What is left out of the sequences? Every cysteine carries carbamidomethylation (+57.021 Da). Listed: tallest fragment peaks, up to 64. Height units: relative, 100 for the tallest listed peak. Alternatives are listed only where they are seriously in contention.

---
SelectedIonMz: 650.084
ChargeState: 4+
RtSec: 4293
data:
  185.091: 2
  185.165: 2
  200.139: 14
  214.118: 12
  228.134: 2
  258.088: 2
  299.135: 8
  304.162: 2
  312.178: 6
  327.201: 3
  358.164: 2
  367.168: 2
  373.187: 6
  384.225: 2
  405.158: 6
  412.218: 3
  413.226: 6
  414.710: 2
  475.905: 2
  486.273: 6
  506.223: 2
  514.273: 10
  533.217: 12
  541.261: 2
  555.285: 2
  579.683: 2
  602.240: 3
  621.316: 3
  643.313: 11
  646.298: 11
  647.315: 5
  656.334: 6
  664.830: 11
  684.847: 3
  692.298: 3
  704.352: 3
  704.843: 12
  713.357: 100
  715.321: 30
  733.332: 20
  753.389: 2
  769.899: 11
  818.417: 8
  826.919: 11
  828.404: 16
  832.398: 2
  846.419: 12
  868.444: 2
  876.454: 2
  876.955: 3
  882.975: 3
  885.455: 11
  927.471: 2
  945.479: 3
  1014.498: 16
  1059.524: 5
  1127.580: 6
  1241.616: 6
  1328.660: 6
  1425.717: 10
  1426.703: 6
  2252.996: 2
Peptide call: CPFGALSIVNLPSNLEK(gg)ETTHR
How sure: fairly confident, 95%
Theoretical neutral mass: 2596.3068 Da; Matched intensity: 89%; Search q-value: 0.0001; Protein match: ATP-binding cassette sub-family E member 1 (Abce1, P61222); Taxon: Mus musculus; Residues the ladder does not order: C1-P2, G4-A5, H21-R22
Peak assignments: internal PS 185.091; internal NL-CO 200.139; internal VN 214.118; internal NL 228.134; b2 258.088; internal PSN 299.135; y2 312.178; internal IVN 327.201; internal PFGA 373.187; b3 405.158; internal NLPS 412.218; y3 413.226; y11(3+) 475.905; internal PFGAL 486.273; y4 514.273; b5 533.217; internal PSNLE 541.261; y8-H2O(2+) 555.285; y9(2+) 621.316; y5 643.313; b6 646.298; y10(2+) 664.830; y11-H2O(2+) 704.352; y11-NH3(2+) 704.843; y11(2+) 713.357; b7-H2O 715.321; b7 733.332; y12(2+) 769.899; y13-NH3(2+) 818.417; y13(2+) 826.919; b8-H2O 828.404; b8 846.419; y14(2+) 876.454; y14(2+) M+1 876.955; y6 885.455; b9-H2O 927.471; b9 945.479; y7 1014.498; b10 1059.524; y8 1127.580; y9 1241.616; y10 1328.660; y11 1425.717

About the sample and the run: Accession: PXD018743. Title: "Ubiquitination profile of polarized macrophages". The biological material was derived from Mus musculus. The sample: material: macrophages; treatment: vehicle (PBS); extract: K-ε-GG ubiquitin remnant peptide enrichment. Peptides were generated by digestion with trypsin. Instrument used: Q Exactive. Fragmentation used: HCD.